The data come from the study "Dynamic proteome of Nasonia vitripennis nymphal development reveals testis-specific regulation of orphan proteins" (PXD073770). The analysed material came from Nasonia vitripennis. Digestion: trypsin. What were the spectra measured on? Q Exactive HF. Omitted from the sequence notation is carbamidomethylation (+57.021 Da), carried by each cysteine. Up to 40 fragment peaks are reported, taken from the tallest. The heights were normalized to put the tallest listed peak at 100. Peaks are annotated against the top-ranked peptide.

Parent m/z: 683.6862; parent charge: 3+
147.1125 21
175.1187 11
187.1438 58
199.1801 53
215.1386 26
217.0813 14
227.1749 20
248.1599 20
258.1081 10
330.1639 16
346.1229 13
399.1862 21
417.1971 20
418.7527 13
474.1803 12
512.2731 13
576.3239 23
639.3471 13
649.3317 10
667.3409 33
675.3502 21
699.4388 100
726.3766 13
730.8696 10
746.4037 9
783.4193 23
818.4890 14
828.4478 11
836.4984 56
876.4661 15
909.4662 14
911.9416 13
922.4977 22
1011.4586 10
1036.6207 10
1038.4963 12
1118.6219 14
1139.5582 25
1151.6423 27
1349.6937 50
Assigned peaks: a2 199.1801 | y11 1349.6937 | y9 1139.5582 | y1 147.1125 | y11++ 675.3502 | b2 227.1749 | int LTD 330.1639 | y7 909.4662 | int TDE 346.1229 | y15++ 911.9416 | int TDEQ 474.1803 | y12-NH3++ 730.8696 | y6 746.4037
Best match: ILTDEQPLTEYNIDEKK [0.90]
Formula: C90H145N21O33; Monoisotopic mass: 2048.0314 Da; Precursor mass error: +2.6 ppm; Species: Nasonia vitripennis; Observed mass: 2048.037 Da